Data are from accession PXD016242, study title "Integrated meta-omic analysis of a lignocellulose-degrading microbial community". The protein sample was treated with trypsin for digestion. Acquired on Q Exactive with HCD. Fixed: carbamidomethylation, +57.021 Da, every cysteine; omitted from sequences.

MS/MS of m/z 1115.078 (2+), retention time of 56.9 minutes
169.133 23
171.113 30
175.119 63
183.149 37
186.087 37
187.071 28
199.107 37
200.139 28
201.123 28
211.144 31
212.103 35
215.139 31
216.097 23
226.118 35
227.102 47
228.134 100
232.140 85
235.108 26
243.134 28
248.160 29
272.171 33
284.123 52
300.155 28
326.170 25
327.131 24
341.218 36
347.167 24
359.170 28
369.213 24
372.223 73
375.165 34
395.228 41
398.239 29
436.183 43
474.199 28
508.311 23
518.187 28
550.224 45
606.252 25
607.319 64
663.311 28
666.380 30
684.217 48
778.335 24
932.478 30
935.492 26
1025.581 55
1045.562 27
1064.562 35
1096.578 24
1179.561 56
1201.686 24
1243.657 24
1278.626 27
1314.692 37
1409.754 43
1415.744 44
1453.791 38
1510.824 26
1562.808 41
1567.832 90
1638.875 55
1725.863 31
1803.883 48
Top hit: INIYYFTGTMPEGMLLIPR
Certainty: confident
Next best: n/a
Mods: none | Formula: C104H161N23O27S2 | Monoisotopic mass: 2228.1374 Da | Bond coverage: 9 of 18 | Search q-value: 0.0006 | Stretches of unproven order: I1-N2, G8-M10, P11-I17
Peak assignments:
169.133 23 ?
171.113 30 ?
175.119 63 y1+
183.149 37 ?
186.087 37 ?
187.071 28 ?
199.107 37 ?
200.139 28 a2+
201.123 28 ?
211.144 31 ?
212.103 35 ?
215.139 31 ?
216.097 23 ?
226.118 35 ?
227.102 47 ?
228.134 100 b2+
232.140 85 ?
235.108 26 ?
243.134 28 ?
248.160 29 ?
272.171 33 y2+
284.123 52 ?
300.155 28 ?
326.170 25 ?
327.131 24 ?
341.218 36 b3+
347.167 24 ?
359.170 28 ?
369.213 24 ?
372.223 73 ?
375.165 34 ?
395.228 41 ?
398.239 29 ?
436.183 43 ?
474.199 28 ?
508.311 23 ?
518.187 28 ?
550.224 45 ?
606.252 25 ?
607.319 64 ?
663.311 28 ?
666.380 30 ?
684.217 48 ?
778.335 24 ?
932.478 30 ?
935.492 26 ?
1025.581 55 y9+
1045.562 27 ?
1064.562 35 ?
1096.578 24 ?
1179.561 56 ?
1201.686 24 ?
1243.657 24 ?
1278.626 27 ?
1314.692 37 y12+
1409.754 43 ?
1415.744 44 y13+
1453.791 38 ?
1510.824 26 ?
1562.808 41 y14+
1567.832 90 ?
1638.875 55 ?
1725.863 31 y15+
1803.883 48 ?